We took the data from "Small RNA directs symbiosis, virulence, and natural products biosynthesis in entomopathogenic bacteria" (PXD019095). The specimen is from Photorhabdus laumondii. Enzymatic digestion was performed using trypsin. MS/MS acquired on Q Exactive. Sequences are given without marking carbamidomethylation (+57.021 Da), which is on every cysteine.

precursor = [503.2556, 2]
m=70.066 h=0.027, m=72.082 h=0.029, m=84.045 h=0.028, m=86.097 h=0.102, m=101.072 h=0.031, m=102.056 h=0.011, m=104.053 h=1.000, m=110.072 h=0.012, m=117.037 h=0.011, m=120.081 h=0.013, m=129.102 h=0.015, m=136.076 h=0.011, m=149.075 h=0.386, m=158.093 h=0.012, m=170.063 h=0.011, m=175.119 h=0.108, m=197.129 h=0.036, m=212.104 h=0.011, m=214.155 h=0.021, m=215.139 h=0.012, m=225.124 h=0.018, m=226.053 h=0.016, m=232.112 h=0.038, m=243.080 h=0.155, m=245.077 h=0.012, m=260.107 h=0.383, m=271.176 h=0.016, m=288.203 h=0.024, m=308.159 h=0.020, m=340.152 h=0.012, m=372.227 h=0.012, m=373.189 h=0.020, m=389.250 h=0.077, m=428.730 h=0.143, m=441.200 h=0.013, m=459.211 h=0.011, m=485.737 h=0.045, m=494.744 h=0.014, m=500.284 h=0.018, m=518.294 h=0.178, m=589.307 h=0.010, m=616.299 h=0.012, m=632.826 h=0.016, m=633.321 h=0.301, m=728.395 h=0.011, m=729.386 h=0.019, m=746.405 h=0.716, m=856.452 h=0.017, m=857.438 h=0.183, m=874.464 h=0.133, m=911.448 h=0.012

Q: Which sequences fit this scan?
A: MQLDETLR (prob. 99%)

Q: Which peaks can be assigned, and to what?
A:
ion	m/z
y1	175.119
y2	288.203
y3	389.250
y4	518.294
y5	633.321
y6	746.405
y7	874.464
b2	260.107
b3	373.189
y1-NH3	158.093
y2-NH3	271.176
y3-NH3	372.227
y4-H2O	500.284
y5-NH3	616.299
y5-H2O²⁺	308.159
y6-H2O	728.395
y7-H2O	856.452
y7-NH3	857.438
y7-H2O²⁺	428.730
b2-NH3	243.080
a2	232.112
precursor-NH3²⁺	494.744
internal-TL-H2O	197.129
internal-TL	215.139
internal-DE	245.077
internal-LDET	459.211
imm(E-H2O)	84.045
imm(L/I)	86.097
imm(Q)	101.072
imm(E)	102.056
imm(M)	104.053

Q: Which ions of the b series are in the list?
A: b2 and b3.

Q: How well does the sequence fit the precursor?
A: From the calculated m/z, 503.2553, an error of +0.6 ppm follows.

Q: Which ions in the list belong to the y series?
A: y1, y2, y3, y4, y5, y6 and y7.

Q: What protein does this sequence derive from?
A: ATP-dependent protease ATPase subunit HslU (hslU, Q7MYC1), residues 38 to 45.